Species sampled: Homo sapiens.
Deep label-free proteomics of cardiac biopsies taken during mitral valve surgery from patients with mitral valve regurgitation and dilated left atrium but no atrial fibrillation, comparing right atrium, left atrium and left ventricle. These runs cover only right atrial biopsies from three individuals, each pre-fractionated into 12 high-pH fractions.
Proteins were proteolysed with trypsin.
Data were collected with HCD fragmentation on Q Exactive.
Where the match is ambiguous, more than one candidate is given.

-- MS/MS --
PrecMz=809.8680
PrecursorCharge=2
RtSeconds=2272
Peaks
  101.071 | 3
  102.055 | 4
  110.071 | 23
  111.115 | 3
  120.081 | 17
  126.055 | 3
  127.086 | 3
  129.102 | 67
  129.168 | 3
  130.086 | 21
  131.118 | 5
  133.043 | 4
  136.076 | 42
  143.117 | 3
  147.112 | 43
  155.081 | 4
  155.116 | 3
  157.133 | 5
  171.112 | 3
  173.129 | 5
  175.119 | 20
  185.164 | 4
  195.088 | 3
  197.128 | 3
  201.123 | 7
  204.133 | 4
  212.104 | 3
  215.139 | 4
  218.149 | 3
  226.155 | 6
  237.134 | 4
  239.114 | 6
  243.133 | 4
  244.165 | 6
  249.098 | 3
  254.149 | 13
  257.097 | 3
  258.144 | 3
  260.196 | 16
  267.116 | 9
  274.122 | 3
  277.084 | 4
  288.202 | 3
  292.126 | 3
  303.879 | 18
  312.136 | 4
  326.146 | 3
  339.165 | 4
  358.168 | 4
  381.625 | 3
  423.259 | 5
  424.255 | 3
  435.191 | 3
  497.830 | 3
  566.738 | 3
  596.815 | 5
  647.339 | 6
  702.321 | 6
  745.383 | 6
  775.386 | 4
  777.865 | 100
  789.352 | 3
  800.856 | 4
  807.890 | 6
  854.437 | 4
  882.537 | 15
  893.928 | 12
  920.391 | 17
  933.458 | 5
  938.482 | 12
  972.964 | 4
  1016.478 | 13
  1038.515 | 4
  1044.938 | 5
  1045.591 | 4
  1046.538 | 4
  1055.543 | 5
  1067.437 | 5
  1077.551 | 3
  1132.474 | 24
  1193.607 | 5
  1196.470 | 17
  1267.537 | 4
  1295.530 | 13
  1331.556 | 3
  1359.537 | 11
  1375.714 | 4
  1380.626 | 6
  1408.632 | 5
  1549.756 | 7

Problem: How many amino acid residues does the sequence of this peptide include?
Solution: 13 residues in total.

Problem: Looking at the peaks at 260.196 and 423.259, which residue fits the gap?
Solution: A residue mass of 163.063, that of tyrosine (Y), matches the observed gap of 163.063.

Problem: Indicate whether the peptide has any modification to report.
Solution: Yes (oxidation on M9).

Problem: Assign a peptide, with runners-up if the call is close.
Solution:
1. GMLREDSMM[Oxidation]EYLK [95%]

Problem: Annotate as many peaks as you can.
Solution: 777.865 = prec-CH4SO(2+) | 129.102 = y1-H2O | 147.112 = y1 | 136.076 = imm(Y) | 1132.474 = b10-CH4SO | 130.086 = y1-NH3 | 1196.470 = b10 | 920.391 = b8 | 260.196 = y2 | 1295.530 = b11-CH4SO | 1359.537 = b11 | 702.321 = b6 | 423.259 = y3 | 1067.437 = b9 | 800.856 = prec-H2O(2+) | 102.055 = imm(E) | 789.352 = b7

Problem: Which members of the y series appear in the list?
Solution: y1, y2 and y3.

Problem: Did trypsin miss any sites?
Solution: Missed cleavages: 1; C-terminal to R4.

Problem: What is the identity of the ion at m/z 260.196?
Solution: m/z 260.196 is identified as y2, representing the last 2 residues (LK), charge 1+.

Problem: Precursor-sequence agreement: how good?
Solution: Error in ppm: +0.8 (calculated m/z 809.8673).